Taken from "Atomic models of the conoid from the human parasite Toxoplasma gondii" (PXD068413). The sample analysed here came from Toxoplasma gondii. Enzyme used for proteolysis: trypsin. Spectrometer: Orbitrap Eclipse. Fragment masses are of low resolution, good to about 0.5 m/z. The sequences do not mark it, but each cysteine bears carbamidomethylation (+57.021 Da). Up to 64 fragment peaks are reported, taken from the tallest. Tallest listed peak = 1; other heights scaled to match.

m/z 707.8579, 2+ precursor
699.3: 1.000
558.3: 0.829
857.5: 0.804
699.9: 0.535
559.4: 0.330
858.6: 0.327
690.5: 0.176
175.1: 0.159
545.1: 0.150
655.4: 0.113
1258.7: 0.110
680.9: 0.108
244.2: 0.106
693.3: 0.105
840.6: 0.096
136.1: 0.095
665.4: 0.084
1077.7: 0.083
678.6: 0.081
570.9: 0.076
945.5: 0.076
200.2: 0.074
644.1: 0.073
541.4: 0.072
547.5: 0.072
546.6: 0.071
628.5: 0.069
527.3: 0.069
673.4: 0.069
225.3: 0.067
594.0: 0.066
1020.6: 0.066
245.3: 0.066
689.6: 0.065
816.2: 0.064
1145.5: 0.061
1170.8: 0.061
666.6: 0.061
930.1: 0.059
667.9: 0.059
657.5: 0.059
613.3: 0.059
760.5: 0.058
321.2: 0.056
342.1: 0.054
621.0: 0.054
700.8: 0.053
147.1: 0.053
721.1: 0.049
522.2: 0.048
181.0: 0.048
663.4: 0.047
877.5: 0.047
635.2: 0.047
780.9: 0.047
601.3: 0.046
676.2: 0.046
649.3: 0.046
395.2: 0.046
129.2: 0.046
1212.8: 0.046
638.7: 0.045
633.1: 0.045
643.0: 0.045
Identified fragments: a1 at 129.2; imm. Y at 136.1; y1 at 175.1; y2-NH3 at 321.2; y3 at 395.2; b5 at 527.3; y4-NH3 at 541.4; y4 at 558.3; y4 iso1 at 559.4; b6 or y5-H2O at 655.4; y5 at 673.4; precursor-H2O²⁺ at 699.3; y6 at 760.5; b8-NH3 at 840.6; b8 at 857.5; b8 iso1 at 858.6; y8 at 945.5; b9 at 1020.6; b10 at 1077.7; y10 at 1145.5; a11 at 1212.8; y11 at 1258.7
Potential peptides:
  RISIGQSDYGYR, probability 0.99
Elemental formula: C61H95N19O20 | Mass error: +0.8 ppm | Bonds covered: 10 of 11 | Protein match: Uncharacterized protein (TGME49_260825, A0A125YP94) | Protein's organism: Toxoplasma gondii